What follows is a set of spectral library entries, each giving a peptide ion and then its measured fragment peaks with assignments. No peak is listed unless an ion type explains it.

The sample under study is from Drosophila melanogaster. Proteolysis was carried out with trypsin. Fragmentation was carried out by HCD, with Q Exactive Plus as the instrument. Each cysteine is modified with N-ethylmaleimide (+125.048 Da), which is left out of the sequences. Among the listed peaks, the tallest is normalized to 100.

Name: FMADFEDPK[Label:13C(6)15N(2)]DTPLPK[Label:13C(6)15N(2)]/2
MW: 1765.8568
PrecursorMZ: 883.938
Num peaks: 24
137.117 38 y1-H2O+
155.127 34 y1+
234.169 17 y2-H2O+
251.122 34 a2+
252.180 100 y2+
279.117 30 b2+
350.153 7 b3+
462.317 13 y4+
465.181 15 b4+
563.366 21 y5+
651.851 19 y11++
660.382 16 y6-H2O+
709.362 12 y12++
744.880 35 y13++
810.399 11 y14++
856.322 20 b7+
911.554 76 y8+
1026.584 16 y9+
1155.624 17 y10+
1204.513 10 b10+
1302.698 11 y11+
1417.711 11 y12+
1488.759 16 y13+
1515.691 22 b13+
Match confidence: very strong

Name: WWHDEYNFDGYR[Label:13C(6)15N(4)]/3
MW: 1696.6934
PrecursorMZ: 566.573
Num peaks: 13
120.081 100 imm. F
136.076 62 imm. Y
159.092 32 imm. W
185.128 30 y1+
405.213 79 y3+
507.691 6 b7-NH3++
520.240 58 y4+
667.308 37 y5+
754.295 7 b5+
764.324 7 y6-NH3+
781.350 15 y6+
917.361 7 b6+
1031.399 11 b7+
Match confidence: very strong

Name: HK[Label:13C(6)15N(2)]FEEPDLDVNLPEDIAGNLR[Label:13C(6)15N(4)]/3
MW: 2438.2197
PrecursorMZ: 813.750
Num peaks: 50
185.128 3 y1+
199.108 3 int EP-CO
200.140 5 int NL-CO
201.124 6 int DL-CO
213.087 4 int PD
214.119 3 int VN
227.103 3 int EP
228.135 4 int NL
229.119 7 int DL
274.176 2 b2+
329.146 2 int DVN
342.130 3 int EPD
441.197 4 int PDLD
446.208 2 b7++
455.212 2 int EPDL
469.277 7 y4+
488.758 2 y9-H2O++
497.764 29 y9++
502.751 3 b8++
540.313 11 y5+
551.257 2 b9-H2O++
554.306 5 y10++
560.264 17 b9++
600.793 2 b10-H2O++
609.799 10 b10++
653.398 7 y6+
657.812 2 b11-H2O++
658.310 5 b11-NH3++
666.820 24 b11++
679.330 7 b5+
709.365 4 y13-H2O++
714.358 2 b12-H2O++
714.852 4 b12-NH3++
723.362 20 b12++
768.425 10 y7+
891.410 3 b7+
897.466 7 y8+
976.509 2 y9-H2O+
994.520 100 y9+
1004.501 3 b8+
1101.513 2 b9-H2O+
1107.606 7 y10+
1119.521 7 b9+
1200.578 2 b10-H2O+
1204.627 2 y11-NH3+
1218.588 5 b10+
1221.648 11 y11+
1332.633 8 b11+
1428.698 2 b12-NH3+
1445.717 13 b12+
Match confidence: very strong

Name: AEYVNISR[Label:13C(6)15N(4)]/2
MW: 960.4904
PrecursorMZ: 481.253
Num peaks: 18
72.082 26 imm. V
84.045 6 imm. E-H2O
86.097 100 imm. L/I
87.056 4 imm. N
102.056 30 imm. E
136.076 81 imm. Y
173.092 77 a2+
185.128 21 y1+
201.087 78 b2+
235.144 26 int YV-CO
263.139 12 int YV
272.160 13 y2+
364.151 20 b3+
381.213 9 y6++
385.243 8 y3+
499.287 73 y4+
598.355 52 y5+
761.419 92 y6+
Match confidence: very strong

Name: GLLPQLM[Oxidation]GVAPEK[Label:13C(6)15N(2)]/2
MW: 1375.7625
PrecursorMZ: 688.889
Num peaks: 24
101.071 20 imm. Q
102.055 3 imm. E
137.117 7 y1-H2O+
143.118 8 a2+
155.127 8 y1+
171.113 17 b2+
284.171 2 y2+
284.197 8 b3+
339.202 8 int LPQ
381.222 16 y3+
452.260 9 y4+
486.239 2 int PQLM[Oxidation]
509.304 7 b5+
515.295 8 y10-CH4SO++
538.780 4 y10-NH3++
547.294 100 y10++
603.836 10 y11++
608.351 4 y6+
642.330 4 int PQLM[Oxidation]GV
755.386 6 y7+
868.469 9 y8+
996.525 4 y9+
1029.582 10 y10-CH4SO+
1093.581 38 y10+
Match confidence: very strong